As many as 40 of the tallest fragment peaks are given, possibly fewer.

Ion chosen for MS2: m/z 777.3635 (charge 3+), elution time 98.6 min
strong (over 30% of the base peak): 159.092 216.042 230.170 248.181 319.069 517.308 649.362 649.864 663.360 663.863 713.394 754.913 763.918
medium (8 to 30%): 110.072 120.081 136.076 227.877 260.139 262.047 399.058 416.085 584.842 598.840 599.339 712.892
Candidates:
  (tmt)-AK(tmt)YPDYEVTWANDGY(ph)	probable
Modified residues: a TMT 6/10/11-plex tag on the N-terminus, a TMT 6/10/11-plex tag on K2 and phosphorylation on Y15 | Formula: C99[13C]8H151N20[15N]2O34P | Calculated mass: 2329.0710 Da | Error: -1.0 ppm | Explained intensity: 70% | Backbone bonds with an ion: 6 of 14 | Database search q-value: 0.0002 | Protein match: 14 kDa phosphohistidine phosphatase (PHPT1, Q9NRX4) | Location: 111-125 | Neutral mass: 2329.069 Da | Order not fixed by the main ion series: A1-D5, T9-D13
Peak annotations: imm Y 136.076; imm W 159.092; imm Y(ph) 216.042; intact tag 230.170; y1 262.047; y2 319.069; y3-H2O 416.085; b5(2+) 517.308; b6(2+) 598.840; b6(2+)+i 599.339; b7(2+) 663.360; b7(2+)+i 663.863; b8(2+) 712.892

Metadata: The analysed material came from Homo sapiens. Sample conditions: material: epithelial cells; health: HER2-positive breast cancer; extract: phosphotyrosine immunoprecipitation and IMAC phosphopeptide enrichment. Proteins were cut into peptides with trypsin. For these measurements the instrument was Q Exactive and fragmentation was done by HCD.